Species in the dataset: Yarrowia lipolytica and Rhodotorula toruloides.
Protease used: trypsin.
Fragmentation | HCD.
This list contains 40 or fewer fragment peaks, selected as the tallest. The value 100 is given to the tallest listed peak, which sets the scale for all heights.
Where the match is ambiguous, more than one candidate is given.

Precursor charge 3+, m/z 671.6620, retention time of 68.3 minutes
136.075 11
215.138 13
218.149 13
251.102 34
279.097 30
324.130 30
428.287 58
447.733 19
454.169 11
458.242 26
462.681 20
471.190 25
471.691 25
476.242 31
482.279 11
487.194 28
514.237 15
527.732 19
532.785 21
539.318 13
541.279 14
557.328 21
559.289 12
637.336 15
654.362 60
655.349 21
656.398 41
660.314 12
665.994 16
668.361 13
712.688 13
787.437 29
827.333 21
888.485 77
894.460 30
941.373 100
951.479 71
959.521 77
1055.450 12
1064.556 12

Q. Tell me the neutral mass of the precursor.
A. Neutral mass: 2011.964 Da; formula: (m/z − 1.00728) × 3.

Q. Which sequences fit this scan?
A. DAHYPDQNIATMVEPLAK, 99%

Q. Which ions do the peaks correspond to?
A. 136.075 = Imm-Y | 218.149 = y2 | 324.130 = b3 | 428.287 = y4 | 462.681 = b8-17^2 | 471.190 = b8^2 | 471.691 = b8^2+i | 487.194 = b4 | 527.732 = b9^2 | 539.318 = y5-18 | 557.328 = y5 | 656.398 = y6 | 787.437 = y7 | 827.333 = b7 | 888.485 = y8 | 941.373 = b8 | 959.521 = y9

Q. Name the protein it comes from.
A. peptide-methionine (S)-S-oxide reductase (AAT19DRAFT_15902, A0A2T0A553, Rhodotorula toruloides), residues 180 to 197 (shared; other genes: 1).

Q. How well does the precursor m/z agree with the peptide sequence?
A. The calculated m/z is 671.6631, so the error is -1.6 ppm.